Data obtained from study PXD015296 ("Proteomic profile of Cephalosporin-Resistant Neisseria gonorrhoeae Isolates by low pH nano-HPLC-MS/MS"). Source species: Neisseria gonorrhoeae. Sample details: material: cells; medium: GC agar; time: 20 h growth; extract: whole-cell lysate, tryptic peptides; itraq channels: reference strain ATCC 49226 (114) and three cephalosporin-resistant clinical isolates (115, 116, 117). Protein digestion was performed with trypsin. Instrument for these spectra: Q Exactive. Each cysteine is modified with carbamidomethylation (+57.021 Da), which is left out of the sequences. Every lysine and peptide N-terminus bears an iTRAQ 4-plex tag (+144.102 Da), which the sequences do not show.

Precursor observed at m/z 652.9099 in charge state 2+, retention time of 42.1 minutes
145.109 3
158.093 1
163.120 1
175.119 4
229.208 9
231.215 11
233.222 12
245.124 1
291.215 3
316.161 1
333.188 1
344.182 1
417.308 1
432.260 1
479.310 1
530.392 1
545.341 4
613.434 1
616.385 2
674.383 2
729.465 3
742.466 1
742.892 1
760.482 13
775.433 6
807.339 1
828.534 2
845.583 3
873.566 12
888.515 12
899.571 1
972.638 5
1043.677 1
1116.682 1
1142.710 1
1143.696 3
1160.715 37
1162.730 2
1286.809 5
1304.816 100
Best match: KLTELVASR
Reliability: secure, 99%
Chemical formula: C52[13C]6H105N15[15N]2O16
Calculated monoisotopic mass: 1303.8067 Da
Mass error: -1.1 ppm
Bonds covered: 8 of 8
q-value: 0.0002
From protein: Chaperone protein DnaK (dnaK, Q5F6W5)
Protein's organism: Neisseria gonorrhoeae
Neutral mass: 1303.805 Da
Residues whose order the peaks leave open: none
Peak annotations:
* 145.109 = tag ion
* 158.093 = y1-NH3
* 175.119 = y1
* 245.124 = y2-NH3
* 316.161 = y3-NH3
* 333.188 = y3
* 344.182 = internal LTE
* 417.308 = b1
* 432.260 = y4
* 530.392 = b2
* 545.341 = y5
* 613.434 = b3-H2O
* 674.383 = y6
* 742.466 = b4-H2O
* 760.482 = b4
* 775.433 = y7
* 873.566 = b5
* 888.515 = y8
* 972.638 = b6
* 1043.677 = b7
* 1304.816 = parent